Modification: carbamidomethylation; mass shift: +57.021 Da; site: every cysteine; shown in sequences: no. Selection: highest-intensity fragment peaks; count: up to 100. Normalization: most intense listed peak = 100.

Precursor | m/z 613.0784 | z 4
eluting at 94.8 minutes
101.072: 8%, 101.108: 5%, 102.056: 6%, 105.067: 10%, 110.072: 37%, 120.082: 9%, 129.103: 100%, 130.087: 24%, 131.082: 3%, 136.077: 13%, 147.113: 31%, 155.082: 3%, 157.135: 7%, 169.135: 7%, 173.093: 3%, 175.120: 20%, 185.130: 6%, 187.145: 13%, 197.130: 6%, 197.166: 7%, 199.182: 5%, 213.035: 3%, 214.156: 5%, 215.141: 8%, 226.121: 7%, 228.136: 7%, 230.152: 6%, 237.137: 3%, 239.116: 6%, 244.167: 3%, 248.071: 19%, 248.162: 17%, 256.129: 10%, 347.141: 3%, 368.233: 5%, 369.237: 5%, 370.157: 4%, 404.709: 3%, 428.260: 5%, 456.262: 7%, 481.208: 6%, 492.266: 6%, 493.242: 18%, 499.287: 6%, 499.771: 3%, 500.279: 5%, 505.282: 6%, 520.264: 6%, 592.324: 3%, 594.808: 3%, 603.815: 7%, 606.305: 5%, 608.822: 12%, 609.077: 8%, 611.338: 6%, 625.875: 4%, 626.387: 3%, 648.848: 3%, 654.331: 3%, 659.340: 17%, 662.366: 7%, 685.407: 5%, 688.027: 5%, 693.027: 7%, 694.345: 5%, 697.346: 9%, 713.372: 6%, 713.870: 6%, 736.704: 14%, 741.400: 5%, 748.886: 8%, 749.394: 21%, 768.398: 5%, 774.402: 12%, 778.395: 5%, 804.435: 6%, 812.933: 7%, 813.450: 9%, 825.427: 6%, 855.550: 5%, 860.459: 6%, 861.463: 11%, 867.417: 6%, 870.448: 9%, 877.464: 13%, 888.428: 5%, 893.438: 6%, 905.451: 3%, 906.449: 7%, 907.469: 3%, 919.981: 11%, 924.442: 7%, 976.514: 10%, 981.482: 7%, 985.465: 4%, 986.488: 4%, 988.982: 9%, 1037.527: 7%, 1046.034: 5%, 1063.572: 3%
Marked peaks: y1-H2O (129.103); imm. H (110.072); y1 (147.113); y1-NH3 (130.087); y2 (248.162); y17^3 (659.340); y19^3 (736.704); imm. Y (136.077); y20^3 (774.402); p-NH3^4 (608.822); y16^2 (919.981); y15^2 (870.448); y13^2 (748.886); p-NH3^4 iso1 (609.077); y18^3 (693.027); b4-H2O (456.262); y14^2 (812.933); imm. E (102.056); y12^2 iso1 (713.870); y12^2 (713.372); y2-H2O (230.152); b7 (825.427); b5 (611.338); b20^3 (768.398); a1 (101.108); int. MTH (370.157); b7-NH3^2 (404.709); y11^2 (648.848)
Leading candidate: KLMTHVDKAEGTTYRDELLTK
Estimated confidence: 0.99
Alternatives: n/a
PTMs: none
Elemental formula: C106H177N29O35S
Theoretical neutral mass: 2448.2683 Da
Precursor error: +6.6 ppm
Matched intensity: 45%
Bonds covered: 12 of 20
Protein match: AP-3 complex subunit delta-1 (AP3D1, O14617)
Protein's organism: Homo sapiens
Neutral mass: 2448.284 Da
Order not shown by the fragments: G11-L19

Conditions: The origin of the sample is Homo sapiens. Experimental condition: material: cell line; strain: OVCA433. Proteins were cut into peptides with trypsin. Ions fragmented via HCD.